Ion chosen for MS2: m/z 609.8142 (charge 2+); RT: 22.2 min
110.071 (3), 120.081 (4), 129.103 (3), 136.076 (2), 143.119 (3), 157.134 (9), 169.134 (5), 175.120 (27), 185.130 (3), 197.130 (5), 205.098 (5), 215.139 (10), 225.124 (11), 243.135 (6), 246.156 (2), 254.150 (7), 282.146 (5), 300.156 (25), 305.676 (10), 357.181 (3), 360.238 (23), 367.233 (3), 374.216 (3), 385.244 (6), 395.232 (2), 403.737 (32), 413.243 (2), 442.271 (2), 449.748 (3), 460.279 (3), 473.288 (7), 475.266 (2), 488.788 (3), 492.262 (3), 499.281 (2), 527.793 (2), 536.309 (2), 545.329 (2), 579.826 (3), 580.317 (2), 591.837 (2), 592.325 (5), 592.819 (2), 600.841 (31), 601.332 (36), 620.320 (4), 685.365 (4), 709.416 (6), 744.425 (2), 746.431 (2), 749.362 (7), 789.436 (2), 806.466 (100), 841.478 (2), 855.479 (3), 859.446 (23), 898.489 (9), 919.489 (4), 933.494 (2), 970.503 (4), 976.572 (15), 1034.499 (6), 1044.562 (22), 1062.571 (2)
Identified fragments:
- 175.120: y1
- 246.156: y2
- 492.262: y4
- 620.320: y5
- 749.362: y6
- 1034.499: y9
- 185.130: b2
- 300.156: b3
- 357.181: b4
- 685.365: y6-CH4SO
- 970.503: y9-CH4SO
- 282.146: b3-H2O
- 157.134: a2
Call: ALDGLEQVM[+15.9949]AR - 0.99
Modified residues: oxidation on M9 | Molecular formula: C50H87N15O18S | Bonds covered: 8 of 10 | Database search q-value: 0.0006 | Order not shown by the fragments: A1-L2, V8-M9
Looks chimeric with: ELGLPVHVQAR (2+), giving b2 243.135, y3 374.216, b4 413.243, y4 473.288, y6 709.416, y7 806.466, y9 976.572

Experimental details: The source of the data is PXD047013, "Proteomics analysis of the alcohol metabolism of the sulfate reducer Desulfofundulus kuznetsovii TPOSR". Species sampled: Desulfofundulus sp. TPOSR. Experimental condition: strain: TPOSR (DSM 110707); genome: GCF_011393055.1; material: cells; treatment: lactate (20 mM) as electron donor; time: mid-exponential phase. Enzyme: trypsin. The measurements used Orbitrap Exploris 480 as the mass spectrometer and HCD for fragmentation.